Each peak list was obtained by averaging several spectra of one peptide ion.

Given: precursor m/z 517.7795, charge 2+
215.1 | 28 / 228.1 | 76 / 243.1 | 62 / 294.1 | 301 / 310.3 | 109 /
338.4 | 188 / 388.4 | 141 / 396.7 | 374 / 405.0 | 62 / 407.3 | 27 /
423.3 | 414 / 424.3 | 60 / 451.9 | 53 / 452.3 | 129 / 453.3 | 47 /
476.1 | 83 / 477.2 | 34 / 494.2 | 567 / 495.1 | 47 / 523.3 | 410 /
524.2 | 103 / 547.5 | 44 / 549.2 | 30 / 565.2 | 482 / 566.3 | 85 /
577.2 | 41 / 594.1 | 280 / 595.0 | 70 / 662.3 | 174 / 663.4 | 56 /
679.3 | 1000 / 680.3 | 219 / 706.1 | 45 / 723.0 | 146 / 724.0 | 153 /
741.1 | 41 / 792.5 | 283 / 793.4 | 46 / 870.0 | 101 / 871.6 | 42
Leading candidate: ELINAAEFK
Match probability: 0.99
Modifications: none
Theoretical neutral mass: 1033.5444 Da
Explained intensity: 71%
Cleavages seen: 6 of 8
Protein match: UDP-N-acetyl-D-mannosaminuronic acid transferase (wecG, P27836)
Position in protein: 60-68
Protein's organism: Escherichia coli
Peak labels: {"y6": 679.3, "y4": 494.2, "y5": 565.2, "y3": 423.3, "b5-H2O": 523.3, "y7²⁺": 396.7, "y2": 294.1, "y7": 792.5, "y6 iso1": 680.3, "y6-NH3": 662.3, "b4-H2O": 452.3, "y5 iso1": 566.3, "b2": 243.1, "y3 iso1": 424.3, "y6-NH3 iso1": 663.4, "y4 iso1": 495.1, "y7 iso1": 793.4, "a2": 215.1}

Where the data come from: This sample is of Escherichia coli origin. Fragmentation was carried out by CID. Expect fragment mass errors of up to 0.5 m/z.